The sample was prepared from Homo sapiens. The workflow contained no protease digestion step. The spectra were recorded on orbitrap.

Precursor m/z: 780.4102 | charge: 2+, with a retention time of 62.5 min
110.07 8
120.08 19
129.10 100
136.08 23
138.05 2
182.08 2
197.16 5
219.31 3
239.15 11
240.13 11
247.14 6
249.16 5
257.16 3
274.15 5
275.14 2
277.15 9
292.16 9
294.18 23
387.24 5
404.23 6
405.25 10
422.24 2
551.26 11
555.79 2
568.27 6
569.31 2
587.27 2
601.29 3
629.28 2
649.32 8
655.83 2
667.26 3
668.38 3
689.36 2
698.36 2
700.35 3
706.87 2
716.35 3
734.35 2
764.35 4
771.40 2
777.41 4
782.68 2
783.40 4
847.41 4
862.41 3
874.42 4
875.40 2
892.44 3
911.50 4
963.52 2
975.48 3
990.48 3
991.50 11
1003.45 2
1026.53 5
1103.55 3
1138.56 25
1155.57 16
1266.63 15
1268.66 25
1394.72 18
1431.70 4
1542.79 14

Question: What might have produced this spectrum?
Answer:
1) KYIEDKDVFQKF (99%)

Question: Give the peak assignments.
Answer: 120.08 (imm. F), 136.08 (imm. Y), 247.14 (int. VF), 257.16 (int. QK), 274.15 (b(2)-H2O), 275.14 (b(2)-NH3), 277.15 (y(2)-NH3), 292.16 (b(2)), 294.18 (y(2)), 387.24 (b(3)-H2O), 404.23 (y(3)-H2O), 405.25 (b(3)), 422.24 (y(3)), 569.31 (y(4)), 649.32 (b(5)), 668.38 (y(5)), 689.36 (b(11)-NH3 2+), 716.35 (y(11) 2+), 771.40 (precursor-H2O 2+), 777.41 (b(6)), 783.40 (y(6)), 874.42 (b(7)-H2O), 875.40 (b(7)-NH3), 892.44 (b(7)), 911.50 (y(7)), 991.50 (b(8)), 1026.53 (y(8)), 1138.56 (b(9)), 1155.57 (y(9)), 1266.63 (b(10)), 1268.66 (y(10)), 1394.72 (b(11)), 1431.70 (y(11))

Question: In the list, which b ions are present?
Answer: b2, b3, b5, b6, b7, b8, b9, b10 and b11.

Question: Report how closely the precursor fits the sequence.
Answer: Referenced to the computed m/z of 780.4088, the error is +1.7 ppm.

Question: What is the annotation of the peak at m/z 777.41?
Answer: m/z: 777.41 | Ion: b(6) | Description: the first 6 residues (KYIEDK), charge 1+

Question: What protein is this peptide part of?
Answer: Cullin-1 (CUL1, Q13616), residues 454 to 465.